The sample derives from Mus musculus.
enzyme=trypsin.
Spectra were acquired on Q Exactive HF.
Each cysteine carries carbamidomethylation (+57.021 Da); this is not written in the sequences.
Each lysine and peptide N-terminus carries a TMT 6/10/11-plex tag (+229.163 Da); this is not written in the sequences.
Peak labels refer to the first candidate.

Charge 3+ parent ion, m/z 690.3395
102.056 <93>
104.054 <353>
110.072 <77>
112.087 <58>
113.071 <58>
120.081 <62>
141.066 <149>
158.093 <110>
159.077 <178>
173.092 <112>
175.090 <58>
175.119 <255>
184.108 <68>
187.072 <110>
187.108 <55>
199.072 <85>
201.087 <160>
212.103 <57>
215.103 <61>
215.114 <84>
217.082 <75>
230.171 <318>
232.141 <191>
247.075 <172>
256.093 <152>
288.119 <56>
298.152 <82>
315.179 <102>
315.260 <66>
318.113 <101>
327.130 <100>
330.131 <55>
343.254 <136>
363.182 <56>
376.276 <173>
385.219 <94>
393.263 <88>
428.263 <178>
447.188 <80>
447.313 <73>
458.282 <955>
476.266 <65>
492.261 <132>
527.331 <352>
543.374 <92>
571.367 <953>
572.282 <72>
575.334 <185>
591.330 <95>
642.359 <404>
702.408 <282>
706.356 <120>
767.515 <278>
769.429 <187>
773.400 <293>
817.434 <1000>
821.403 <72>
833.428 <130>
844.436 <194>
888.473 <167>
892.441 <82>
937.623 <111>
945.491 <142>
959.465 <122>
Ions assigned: {"y1": 175.119, "y2": 232.141, "y3": 363.182, "y4": 476.266, "y5": 575.334, "b1": 343.254, "b2": 458.282, "b3": 571.367, "b4": 702.408, "b5": 817.434, "b6": 888.473, "b7": 945.491, "y1-NH3": 158.093, "y2-NH3": 215.114, "y7-CH4SO": 773.400, "y8-CH4SO": 844.436, "y9-CH4SO": 959.465, "a1": 315.260, "a3": 543.374, "int GT-H2O": 141.066, "int GT": 159.077, "int DA": 187.072, "int DV-CO": 187.108, "int TD-H2O": 199.072, "int DV": 215.103, "int TD": 217.082, "int MD": 247.075, "int TDA": 288.119, "int MDA": 318.113, "M immonium": 104.054, "R-NH3 immonium": 112.087, "cleaved tag": 230.171}
Proposed peptide: LDLMDAGTDAM(+15.99)DVLMGR, moderate; alternatively LDLMDAGTDAMDVLM(+15.99)GR, very weak
Organism: Mus musculus | Observed mass: 2067.997 Da